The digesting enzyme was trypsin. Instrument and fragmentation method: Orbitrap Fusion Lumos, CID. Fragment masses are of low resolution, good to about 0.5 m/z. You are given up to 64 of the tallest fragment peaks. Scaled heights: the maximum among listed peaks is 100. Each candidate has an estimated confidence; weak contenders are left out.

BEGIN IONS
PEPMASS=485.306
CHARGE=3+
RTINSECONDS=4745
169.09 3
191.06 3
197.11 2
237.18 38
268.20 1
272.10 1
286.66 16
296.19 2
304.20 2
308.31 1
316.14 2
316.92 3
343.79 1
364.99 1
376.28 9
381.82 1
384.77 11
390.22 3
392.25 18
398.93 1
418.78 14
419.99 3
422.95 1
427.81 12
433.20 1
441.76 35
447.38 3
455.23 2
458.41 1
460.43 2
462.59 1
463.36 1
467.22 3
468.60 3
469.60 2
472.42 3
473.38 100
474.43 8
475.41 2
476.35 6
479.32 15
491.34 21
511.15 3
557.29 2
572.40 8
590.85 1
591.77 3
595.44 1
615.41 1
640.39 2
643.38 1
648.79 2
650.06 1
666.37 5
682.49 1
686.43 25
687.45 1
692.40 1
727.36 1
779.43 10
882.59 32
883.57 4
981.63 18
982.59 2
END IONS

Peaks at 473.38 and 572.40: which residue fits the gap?
For a gap of 99.02, the match is valine (V), with residue mass 99.07.

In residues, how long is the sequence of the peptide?
A total of 9 residues.

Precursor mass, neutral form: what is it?
1452.896 Da, i.e. (m/z − 1.00728) × 3.

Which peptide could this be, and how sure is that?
{"(+229.16)-EVVEPVVPK(+229.16)": "very strong"}

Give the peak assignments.
376.28 -> y1, 473.38 -> y2, 237.18 -> y2++, 572.40 -> y3, 286.66 -> y3++, 384.77 -> y5++, 557.29 -> b3, 686.43 -> b4, 392.25 -> b5++, 882.59 -> b6, 441.76 -> b6++, 981.63 -> b7, 491.34 -> b7++, 479.32 -> parent-H2O+++, 474.43 -> y2 13C, 687.45 -> b4 13C, 883.57 -> b6 13C, 982.59 -> b7 13C

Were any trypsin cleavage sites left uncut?
No, none.

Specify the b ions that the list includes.
b3, b4, b5, b6 and b7.